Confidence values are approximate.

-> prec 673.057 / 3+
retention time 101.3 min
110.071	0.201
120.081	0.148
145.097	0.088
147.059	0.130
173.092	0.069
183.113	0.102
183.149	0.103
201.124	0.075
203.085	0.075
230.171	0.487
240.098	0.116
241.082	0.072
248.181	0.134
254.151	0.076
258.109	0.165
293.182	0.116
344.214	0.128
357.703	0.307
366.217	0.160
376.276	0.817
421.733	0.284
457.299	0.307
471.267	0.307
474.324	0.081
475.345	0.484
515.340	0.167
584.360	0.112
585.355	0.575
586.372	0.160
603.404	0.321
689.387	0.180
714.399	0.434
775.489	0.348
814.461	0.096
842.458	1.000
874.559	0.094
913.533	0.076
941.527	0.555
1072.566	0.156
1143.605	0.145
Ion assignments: internal TA-CO (145.10) | internal TA (173.09) | internal VT-H2O (183.11) | internal VT (201.12) | internal MA (203.09) | intact tag (230.17) | internal QE-H2O (240.10) | internal QE (258.11) | b1 (344.21) | y1 (376.28) | b2 (457.30) | y2 (475.35) | b3 (585.36) | y3-NH3 (586.37) | y3 (603.40) | b4 (714.40) | y5 (775.49) | a5 (814.46) | b5 (842.46) | y6 (874.56) | a6 (913.53) | b6 (941.53) | b7 (1072.57) | b8 (1143.61)
Match: [+229.1629]-NLQEQVMAVTAQVK[+229.1629] (99%)
Molecular formula: C82[13C]8H155N21[15N]2O26S; Protein match: Neuroguidin (NGDN, Q8NEJ9); Residues: 20-33; Protein's organism: Homo sapiens

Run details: Species of origin: Homo sapiens. Digest: trypsin. Fragmentation: HCD; instrument: LTQ Orbitrap.